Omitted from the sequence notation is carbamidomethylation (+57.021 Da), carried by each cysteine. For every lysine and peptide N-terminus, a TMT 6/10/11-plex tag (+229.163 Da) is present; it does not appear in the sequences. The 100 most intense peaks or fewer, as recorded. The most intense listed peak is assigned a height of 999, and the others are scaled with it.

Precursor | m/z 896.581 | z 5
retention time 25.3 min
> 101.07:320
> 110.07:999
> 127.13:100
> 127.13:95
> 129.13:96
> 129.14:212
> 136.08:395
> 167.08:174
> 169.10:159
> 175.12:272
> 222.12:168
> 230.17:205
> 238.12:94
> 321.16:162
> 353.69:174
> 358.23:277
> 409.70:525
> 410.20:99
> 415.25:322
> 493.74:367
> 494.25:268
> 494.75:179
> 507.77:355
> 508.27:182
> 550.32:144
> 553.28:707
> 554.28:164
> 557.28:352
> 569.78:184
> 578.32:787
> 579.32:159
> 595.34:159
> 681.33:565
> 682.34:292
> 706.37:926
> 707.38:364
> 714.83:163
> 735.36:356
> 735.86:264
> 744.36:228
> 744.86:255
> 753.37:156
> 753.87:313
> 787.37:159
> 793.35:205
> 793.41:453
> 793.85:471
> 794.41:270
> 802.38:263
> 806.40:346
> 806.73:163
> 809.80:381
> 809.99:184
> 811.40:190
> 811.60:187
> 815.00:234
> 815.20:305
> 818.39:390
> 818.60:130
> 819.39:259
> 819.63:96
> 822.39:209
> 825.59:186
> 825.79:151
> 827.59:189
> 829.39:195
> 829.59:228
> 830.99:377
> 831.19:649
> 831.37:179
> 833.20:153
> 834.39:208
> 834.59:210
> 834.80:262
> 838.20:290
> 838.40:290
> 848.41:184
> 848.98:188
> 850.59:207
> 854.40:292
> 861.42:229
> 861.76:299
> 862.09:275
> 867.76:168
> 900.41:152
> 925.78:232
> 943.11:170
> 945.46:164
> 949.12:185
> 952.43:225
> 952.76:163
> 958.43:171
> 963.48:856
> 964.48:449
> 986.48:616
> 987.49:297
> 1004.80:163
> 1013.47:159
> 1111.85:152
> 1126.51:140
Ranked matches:
- QGYQST(ph)SPALS(ph)PT(ph)HQNSHYRPSPPHTS(ph)PAHQGASYR (prob. 0.35)
- QGYQST(ph)SPALS(ph)PTHQNSHYRPS(ph)PPHT(ph)SPAHQGASYR (prob. 0.15)
- QGYQST(ph)SPALS(ph)PT(ph)HQNSHYRPS(ph)PPHTSPAHQGASYR (prob. 0.05)
- QGYQST(ph)SPALS(ph)PTHQNSHYRPSPPHT(ph)S(ph)PAHQGASYR (prob. 0.05)
The fragments leave the site open.
Precursor neutral mass: 4477.869 Da
Peak labels (first sequence): 110.07: immonium H, 706.37: b4, 963.48: b7-H3PO4, 578.32: b3, 553.28: y5, 986.48: y9, 681.33: y6, 409.70: y7 2+, 793.41: b5, 964.48: b7-H3PO4 isotope, 136.08: immonium Y, 818.39: y7, 493.74: y9 2+, 707.38: b4 isotope, 415.25: b2, 101.07: immonium Q, 987.49: y9 isotope, 682.34: y6 isotope, 358.23: b1, 175.12: y1, 794.41: b5 isotope, 494.25: y9 2+ isotope, 819.39: y7 isotope, 744.86: y14-H3PO4 2+ isotope, 744.36: y14-H3PO4 2+, 129.14: reporter ion, 793.35: y14 2+, 230.17: tag ion, 494.75: y9 2+ 2nd isotope, 554.28: y5 isotope, 321.16: y2-NH3, 579.32: b3 isotope, 550.32: a3, 127.13: reporter ion, 410.20: y7 2+ isotope, 129.13: reporter ion, 127.13: reporter ion

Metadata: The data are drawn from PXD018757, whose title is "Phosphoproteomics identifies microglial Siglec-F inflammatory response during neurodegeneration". The sample material stems from Mus musculus. Digestion: trypsin. For these spectra the fragmentation method was HCD.